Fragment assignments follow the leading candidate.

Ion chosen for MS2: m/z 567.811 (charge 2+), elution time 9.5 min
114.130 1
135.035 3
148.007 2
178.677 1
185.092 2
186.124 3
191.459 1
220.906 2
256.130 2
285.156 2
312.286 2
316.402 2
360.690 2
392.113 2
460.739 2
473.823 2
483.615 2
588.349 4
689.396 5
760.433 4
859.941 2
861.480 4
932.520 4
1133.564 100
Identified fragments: 588.349 [y5], 689.396 [y6], 760.433 [y7], 861.480 [y8], 932.520 [y9], 185.092 [b2-H2O], 256.130 [b3-H2O]
Possible peptides:
* TTATATPSKTR | 99%
Calculated monoisotopic mass: 1133.6041 Da | Matched intensity: 16% | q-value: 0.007 | Source protein: Mucin-5B (MUC5B, Q9HC84) | Taxon: Homo sapiens

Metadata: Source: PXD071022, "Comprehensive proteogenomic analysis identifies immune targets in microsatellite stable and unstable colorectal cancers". The sample was sourced from Homo sapiens. Experimental condition: material: primary tumor tissue (colon); clinical group: colorectal adenocarcinoma; extract: HLA class I peptides (W6/32 immunoprecipitation). The samples were not digested with a protease. Acquired on Orbitrap Ascend.